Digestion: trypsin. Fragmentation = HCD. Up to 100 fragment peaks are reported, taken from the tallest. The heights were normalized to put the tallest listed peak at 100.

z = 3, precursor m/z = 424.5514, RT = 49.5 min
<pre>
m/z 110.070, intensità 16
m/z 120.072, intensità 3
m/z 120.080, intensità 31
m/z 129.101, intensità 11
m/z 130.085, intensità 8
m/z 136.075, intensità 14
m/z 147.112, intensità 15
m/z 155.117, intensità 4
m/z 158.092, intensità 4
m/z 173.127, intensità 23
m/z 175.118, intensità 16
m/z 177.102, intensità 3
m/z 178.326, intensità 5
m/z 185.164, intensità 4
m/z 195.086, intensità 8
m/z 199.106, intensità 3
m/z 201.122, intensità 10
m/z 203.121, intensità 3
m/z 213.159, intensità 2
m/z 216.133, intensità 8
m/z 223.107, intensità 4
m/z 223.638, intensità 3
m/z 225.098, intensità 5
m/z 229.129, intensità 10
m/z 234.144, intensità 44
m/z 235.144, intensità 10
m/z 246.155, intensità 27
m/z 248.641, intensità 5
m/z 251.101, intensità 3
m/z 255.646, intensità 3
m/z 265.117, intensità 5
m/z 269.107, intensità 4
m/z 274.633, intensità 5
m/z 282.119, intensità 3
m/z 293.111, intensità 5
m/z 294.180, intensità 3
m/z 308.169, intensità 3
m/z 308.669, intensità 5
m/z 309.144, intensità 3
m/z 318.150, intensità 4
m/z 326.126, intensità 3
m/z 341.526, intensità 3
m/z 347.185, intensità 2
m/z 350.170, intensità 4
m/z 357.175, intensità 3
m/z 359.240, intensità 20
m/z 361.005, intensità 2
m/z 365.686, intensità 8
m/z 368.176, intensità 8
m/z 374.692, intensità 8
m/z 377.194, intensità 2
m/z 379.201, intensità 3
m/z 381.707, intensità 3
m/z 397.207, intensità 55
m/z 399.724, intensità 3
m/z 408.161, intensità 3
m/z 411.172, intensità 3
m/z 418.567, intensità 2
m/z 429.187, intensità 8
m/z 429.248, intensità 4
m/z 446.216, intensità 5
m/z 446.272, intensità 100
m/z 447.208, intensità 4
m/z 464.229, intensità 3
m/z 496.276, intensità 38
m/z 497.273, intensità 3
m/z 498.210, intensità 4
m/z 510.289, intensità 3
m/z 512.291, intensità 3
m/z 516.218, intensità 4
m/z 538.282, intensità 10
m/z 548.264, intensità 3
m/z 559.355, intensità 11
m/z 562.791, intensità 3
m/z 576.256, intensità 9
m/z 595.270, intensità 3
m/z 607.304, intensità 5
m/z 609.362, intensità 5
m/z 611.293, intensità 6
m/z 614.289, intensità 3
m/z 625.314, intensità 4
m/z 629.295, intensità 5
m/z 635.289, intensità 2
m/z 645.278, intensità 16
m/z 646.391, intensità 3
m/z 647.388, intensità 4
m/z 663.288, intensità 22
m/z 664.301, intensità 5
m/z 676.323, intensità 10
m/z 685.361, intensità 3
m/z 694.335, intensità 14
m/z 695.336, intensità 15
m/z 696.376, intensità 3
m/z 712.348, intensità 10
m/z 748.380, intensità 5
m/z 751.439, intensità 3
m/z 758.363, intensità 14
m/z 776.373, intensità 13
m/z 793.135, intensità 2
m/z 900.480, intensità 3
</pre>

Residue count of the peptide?
11 residues long.

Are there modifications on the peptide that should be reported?
Nope.

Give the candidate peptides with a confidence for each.
FSHGFSLVYSK
Confidence: high

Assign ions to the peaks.
immonium H = 110.07, immonium F = 120.08, y1-H2O = 129.10, y1-NH3 = 130.09, immonium Y = 136.08, y1 = 147.11, y3++ = 199.11, y2-H2O = 216.13, y2 = 234.14, y4++ = 248.64, int. SHG = 282.12, int. VYS = 350.17, y3-H2O = 379.20, y3 = 397.21, b4-H2O = 411.17, b4 = 429.19, y4 = 496.28, a5 = 548.26, y10++ = 562.79, b5 = 576.26, y5 = 609.36, a6 = 635.29, b6-H2O = 645.28, b6 = 663.29, a7 = 748.38, b7-H2O = 758.36, b7 = 776.37, y8 = 900.48

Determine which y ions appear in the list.
y1, y2, y3, y4, y5, y8 and y10.

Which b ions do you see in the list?
b4, b5, b6 and b7.

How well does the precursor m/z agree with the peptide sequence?
The theoretical value, m/z 424.5522, yields a relative error of -1.8 ppm.